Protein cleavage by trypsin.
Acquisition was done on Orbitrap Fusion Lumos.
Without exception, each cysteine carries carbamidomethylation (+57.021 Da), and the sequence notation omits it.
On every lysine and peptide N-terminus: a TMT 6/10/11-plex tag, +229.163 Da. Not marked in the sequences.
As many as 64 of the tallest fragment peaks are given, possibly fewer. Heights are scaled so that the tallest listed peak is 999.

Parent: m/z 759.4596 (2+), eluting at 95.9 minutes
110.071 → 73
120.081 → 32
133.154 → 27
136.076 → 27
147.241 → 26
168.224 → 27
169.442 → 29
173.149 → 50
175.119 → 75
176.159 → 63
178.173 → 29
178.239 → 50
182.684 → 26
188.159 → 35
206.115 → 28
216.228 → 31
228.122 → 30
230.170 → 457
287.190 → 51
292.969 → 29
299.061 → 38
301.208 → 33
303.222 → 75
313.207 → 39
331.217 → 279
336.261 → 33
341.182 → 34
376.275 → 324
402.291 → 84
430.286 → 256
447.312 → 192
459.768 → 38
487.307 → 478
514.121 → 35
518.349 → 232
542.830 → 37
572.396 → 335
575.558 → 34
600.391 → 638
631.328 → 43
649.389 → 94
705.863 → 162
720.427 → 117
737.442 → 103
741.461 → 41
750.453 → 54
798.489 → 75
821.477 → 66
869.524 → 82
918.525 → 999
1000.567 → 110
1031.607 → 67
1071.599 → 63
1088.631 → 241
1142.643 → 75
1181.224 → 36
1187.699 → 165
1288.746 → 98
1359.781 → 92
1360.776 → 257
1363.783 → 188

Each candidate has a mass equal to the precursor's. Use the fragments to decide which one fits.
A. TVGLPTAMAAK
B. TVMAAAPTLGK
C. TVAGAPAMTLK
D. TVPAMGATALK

Option A. How many b and y ions does each candidate match? 20 for A, 6 for B, 6 for C and 6 for D.

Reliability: 99%
Fragment annotation: 376.275 -> y1; 447.312 -> y2; 518.349 -> y3; 649.389 -> y4; 720.427 -> y5; 821.477 -> y6; 918.525 -> y7; 459.768 -> y7(2+); 1031.607 -> y8; 1088.631 -> y9; 1187.699 -> y10; 331.217 -> b1; 430.286 -> b2; 487.307 -> b3; 600.391 -> b4; 798.489 -> b6; 869.524 -> b7; 1000.567 -> b8; 1071.599 -> b9; 1142.643 -> b10; 303.222 -> a1; 402.291 -> a2; 572.396 -> a4; 750.453 -> precursor-H2O(2+); 230.170 -> cleaved tag